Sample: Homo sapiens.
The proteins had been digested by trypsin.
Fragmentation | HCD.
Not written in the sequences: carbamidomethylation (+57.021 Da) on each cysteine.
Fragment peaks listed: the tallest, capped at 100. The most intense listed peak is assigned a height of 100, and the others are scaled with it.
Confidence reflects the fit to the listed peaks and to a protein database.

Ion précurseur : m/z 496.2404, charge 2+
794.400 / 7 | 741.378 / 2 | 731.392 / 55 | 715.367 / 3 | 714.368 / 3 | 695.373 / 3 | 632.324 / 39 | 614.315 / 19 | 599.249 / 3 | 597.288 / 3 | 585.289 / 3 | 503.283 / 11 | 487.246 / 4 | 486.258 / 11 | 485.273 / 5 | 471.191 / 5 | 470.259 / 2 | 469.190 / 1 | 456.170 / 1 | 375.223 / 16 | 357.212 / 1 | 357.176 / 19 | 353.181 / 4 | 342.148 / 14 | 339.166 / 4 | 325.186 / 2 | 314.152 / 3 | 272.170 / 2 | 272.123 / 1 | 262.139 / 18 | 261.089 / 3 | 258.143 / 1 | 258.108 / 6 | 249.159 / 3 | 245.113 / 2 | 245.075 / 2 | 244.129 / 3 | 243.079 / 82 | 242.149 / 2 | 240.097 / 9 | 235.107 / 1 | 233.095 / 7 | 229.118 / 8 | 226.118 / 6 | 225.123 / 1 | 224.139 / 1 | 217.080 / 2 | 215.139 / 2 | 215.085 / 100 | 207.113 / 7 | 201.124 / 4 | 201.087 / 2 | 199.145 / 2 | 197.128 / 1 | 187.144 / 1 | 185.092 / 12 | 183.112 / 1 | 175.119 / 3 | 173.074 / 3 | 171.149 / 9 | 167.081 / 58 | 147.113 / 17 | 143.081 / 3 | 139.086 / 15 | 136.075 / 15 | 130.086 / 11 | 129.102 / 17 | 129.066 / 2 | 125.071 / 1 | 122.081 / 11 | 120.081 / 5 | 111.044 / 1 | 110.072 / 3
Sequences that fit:
#1 (ac)-SMVEQLDK (high)
Modified residues: acetylation on the N-terminus | Chemical formula: C41H70N10O16S | Mass error: -3.0 ppm | Explained intensity: 56% | Cleavages seen: 6 of 7 | Neutral mass: 990.466 Da | Order not fixed by the main ion series: S1-M2
Ion assignments:
y1-H2O: 129.102
y1-NH3: 130.086
y1: 147.113
int. VE-CO: 201.124
int. VE: 229.118
a2: 233.095
int. EQ-H2O: 240.097
int. QL: 242.149
b2-H2O: 243.079
y2-H2O: 244.129
y2-NH3: 245.113
int. EQ: 258.108
b2: 261.089
y2: 262.139
int. VEQ-H2O: 339.166
b3-H2O: 342.148
int. VEQ: 357.176
y3-H2O: 357.212
y3: 375.223
int. VEQL: 470.259
b4-H2O: 471.191
y4-H2O: 485.273
y4-NH3: 486.258
y4: 503.283
b5-H2O: 599.249
y5-H2O: 614.315
y5: 632.324
y6-NH3: 714.368
y6: 731.392